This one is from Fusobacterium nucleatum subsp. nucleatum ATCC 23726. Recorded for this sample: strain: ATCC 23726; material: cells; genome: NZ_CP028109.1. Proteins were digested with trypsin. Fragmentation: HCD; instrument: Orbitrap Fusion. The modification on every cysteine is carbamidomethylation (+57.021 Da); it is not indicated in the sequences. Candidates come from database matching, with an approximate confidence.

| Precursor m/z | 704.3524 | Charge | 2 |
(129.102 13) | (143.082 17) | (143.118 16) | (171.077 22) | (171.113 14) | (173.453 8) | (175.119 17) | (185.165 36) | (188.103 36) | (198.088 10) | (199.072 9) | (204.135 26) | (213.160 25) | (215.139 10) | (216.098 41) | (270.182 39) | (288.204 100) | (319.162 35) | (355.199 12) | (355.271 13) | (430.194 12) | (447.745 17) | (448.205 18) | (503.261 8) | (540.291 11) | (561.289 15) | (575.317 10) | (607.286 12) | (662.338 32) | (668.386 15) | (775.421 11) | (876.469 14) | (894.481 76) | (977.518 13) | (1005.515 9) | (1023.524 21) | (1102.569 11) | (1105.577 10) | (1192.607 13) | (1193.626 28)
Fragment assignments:
204.135: y2
319.162: y3
448.205: y4
561.289: y5
662.338: y6
775.421: y7
876.469: y8
977.518: y9
1105.577: y11
1192.607: y12
216.098: b2
129.102: y1-18
430.194: y4-18
198.088: b2-18
199.072: b2-17
188.103: a2
Candidate peptides:
- NTSGATTITLEN(deam)GK (99%)
Mods: deamidation on N12
Chemical formula: C57H98N16O25
Calculated mass: 1406.6889 Da
Error: +1.0 ppm
Intensity explained: 36%
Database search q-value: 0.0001
Taxon: Fusobacterium nucleatum
Residues the ladder does not order: N1-T2, G4-A5, G13-K14